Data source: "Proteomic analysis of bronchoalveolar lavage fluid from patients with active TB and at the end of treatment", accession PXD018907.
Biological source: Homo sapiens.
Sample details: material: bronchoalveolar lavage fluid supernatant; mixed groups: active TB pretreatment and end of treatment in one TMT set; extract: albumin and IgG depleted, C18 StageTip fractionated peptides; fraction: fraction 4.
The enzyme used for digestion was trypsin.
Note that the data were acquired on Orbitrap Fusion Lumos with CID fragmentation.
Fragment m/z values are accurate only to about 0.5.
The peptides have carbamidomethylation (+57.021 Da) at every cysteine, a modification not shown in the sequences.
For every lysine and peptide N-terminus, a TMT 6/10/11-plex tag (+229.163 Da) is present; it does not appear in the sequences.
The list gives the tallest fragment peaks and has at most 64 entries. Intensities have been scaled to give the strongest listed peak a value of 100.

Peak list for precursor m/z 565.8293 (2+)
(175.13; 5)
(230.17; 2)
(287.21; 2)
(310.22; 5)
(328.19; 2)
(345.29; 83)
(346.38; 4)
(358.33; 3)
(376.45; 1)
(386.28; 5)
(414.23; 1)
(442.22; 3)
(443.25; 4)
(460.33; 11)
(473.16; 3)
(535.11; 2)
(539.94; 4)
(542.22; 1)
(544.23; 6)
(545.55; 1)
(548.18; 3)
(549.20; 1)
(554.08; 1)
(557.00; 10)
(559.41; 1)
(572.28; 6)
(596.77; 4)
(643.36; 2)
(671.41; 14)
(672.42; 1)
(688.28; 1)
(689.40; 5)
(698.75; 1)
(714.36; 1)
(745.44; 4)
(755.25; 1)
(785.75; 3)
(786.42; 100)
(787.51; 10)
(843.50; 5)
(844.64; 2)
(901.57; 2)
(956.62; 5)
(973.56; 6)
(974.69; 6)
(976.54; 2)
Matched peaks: y1 +R at 175.13; y3 +GL at 345.29; y4 +N(deam) at 460.33; y6 +WV at 745.44; b1 +G at 287.21; b2 +V at 386.28; b3 +W at 572.28; b4 +V at 671.41; b5 +N(deam) at 786.42; b6 +G at 843.50; b7 +L at 956.62; y3-17 at 328.19; y4-18 at 442.22; y4-17 at 443.25; a2 at 358.33; a3 at 544.23; precursor-18^2 at 557.00; b4+i at 672.42; b5+i at 787.51; b6+i at 844.64
Best hit: GVWVN(deam)GLR - secure
Formula: C49[13C]4H84N13[15N]O13
Calculated mass: 1129.6447 Da
Backbone bonds with an ion: 7 of 7
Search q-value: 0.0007
Protein match: IgGFc-binding protein (FCGBP, Q9Y6R7)
Residues: 5310-5317
Organism: Homo sapiens
Residues whose order the peaks leave open: none